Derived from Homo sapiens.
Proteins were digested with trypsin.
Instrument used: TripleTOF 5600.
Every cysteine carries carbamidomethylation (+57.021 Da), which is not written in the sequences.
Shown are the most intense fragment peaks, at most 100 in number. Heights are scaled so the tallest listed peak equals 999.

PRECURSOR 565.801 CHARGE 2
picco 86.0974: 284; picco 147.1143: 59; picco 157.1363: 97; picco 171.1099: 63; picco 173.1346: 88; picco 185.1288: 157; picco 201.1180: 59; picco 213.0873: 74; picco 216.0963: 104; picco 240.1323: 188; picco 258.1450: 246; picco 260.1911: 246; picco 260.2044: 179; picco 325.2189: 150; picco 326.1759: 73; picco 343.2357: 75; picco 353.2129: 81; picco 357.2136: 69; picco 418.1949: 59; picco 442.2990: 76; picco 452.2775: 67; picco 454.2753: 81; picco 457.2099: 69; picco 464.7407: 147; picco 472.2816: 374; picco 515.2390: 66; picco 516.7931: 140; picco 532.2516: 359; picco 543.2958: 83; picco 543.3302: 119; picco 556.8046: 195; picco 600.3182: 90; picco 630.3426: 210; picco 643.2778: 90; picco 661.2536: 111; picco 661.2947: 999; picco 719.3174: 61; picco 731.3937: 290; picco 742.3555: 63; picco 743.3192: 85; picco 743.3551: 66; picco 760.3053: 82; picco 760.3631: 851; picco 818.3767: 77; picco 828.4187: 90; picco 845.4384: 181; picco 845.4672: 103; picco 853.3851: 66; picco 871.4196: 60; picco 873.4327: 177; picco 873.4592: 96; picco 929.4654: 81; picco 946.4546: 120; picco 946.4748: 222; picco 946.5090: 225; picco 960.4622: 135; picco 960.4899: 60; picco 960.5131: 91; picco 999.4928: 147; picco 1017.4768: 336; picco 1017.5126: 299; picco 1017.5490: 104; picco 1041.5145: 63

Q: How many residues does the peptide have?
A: It has 11 residues.

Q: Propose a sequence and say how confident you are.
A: LATNTSAPDLK (prob. 99%)

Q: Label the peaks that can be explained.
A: 472.28 y(4); 1017.51 y(10); 731.39 y(7); 86.10 immonium L/I; 946.47 y(9); 630.34 y(6); 556.80 precursor-H2O²⁺; 845.44 y(8); 185.13 b(2); 464.74 y(9)-H2O²⁺; 999.49 y(10)-H2O; 157.14 a(2); 828.42 y(8)-NH3; 929.47 y(9)-NH3; 357.21 y(3)-H2O; 871.42 b(9); 147.11 y(1)

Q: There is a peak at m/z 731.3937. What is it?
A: m/z 731.3937 corresponds to y(7), i.e. the last 7 residues (TSAPDLK), charge 1+.

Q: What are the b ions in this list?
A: b2 and b9.